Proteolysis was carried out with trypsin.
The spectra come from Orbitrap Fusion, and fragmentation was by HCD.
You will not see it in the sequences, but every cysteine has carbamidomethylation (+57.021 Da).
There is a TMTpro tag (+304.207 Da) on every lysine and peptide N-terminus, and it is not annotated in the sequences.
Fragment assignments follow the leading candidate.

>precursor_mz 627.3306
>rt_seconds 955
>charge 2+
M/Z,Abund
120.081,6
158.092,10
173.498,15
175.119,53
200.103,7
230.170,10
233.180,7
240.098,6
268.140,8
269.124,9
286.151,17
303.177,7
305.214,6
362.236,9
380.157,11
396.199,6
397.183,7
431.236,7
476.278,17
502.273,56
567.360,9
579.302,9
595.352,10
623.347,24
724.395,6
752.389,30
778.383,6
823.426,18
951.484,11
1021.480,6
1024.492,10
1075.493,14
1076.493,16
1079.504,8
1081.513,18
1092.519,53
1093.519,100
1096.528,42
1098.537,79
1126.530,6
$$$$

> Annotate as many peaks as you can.
175.119 -> y1 +R, 303.177 -> y2 +Q, 431.236 -> y3 +Q, 502.273 -> y4 +A, 778.383 -> y6 +FE, 362.236 -> b1 +G, 476.278 -> b2 +N, 623.347 -> b3 +F, 752.389 -> b4 +E, 823.426 -> b5 +A, 951.484 -> b6 +Q, 158.092 -> y1-17, 286.151 -> y2-17, 595.352 -> a3, 724.395 -> a4, 120.081 -> imm. F, 305.214 -> tag ion

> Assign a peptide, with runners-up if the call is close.
GNFEAQQR (0.99)

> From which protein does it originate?
Hermansky-Pudlak syndrome 5 protein homolog (Saa4, Q7TMC3), residues 758 to 765.

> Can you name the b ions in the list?
b1, b2, b3, b4, b5 and b6.

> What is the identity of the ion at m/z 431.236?
The peak at m/z 431.236 belongs to y3, i.e. the last 3 residues (QQR), charge 1+.